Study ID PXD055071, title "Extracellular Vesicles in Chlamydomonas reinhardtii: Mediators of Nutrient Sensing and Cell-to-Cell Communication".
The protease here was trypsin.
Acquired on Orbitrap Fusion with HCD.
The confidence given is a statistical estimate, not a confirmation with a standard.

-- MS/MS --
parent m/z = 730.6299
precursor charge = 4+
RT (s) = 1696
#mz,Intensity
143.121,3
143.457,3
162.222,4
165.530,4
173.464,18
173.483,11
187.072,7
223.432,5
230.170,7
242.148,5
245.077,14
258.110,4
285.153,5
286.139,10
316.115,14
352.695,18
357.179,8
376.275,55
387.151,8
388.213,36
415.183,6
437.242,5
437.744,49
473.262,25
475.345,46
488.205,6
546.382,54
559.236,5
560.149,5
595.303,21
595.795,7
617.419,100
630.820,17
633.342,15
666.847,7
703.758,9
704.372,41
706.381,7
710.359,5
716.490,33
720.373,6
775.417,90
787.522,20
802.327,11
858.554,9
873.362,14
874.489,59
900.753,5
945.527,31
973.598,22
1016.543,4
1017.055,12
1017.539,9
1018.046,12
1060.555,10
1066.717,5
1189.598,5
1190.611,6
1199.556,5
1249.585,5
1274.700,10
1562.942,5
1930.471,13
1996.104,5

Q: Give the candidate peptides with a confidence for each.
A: [+229.1629]-TSSGAAAVADEAAAGDASDVDAAVAAVK[+229.1629] (prob. 0.99)

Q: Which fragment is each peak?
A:
187.072 → internal AD
230.170 → tag ion
245.077 → internal DE
258.110 → internal DAA
286.139 → internal VAD
316.115 → internal ADE
357.179 → internal AVAD
376.275 → y1
387.151 → internal ADEA
415.183 → internal VADE
475.345 → y2
546.382 → y3
617.419 → y4
633.342 → b5
704.372 → b6
716.490 → y5
775.417 → b7
787.522 → y6
858.554 → y7
874.489 → b8
945.527 → b9
973.598 → y8
1060.555 → b10
1189.598 → b11
1190.611 → b11+i
1274.700 → y11

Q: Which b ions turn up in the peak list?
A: b5, b6, b7, b8, b9, b10 and b11.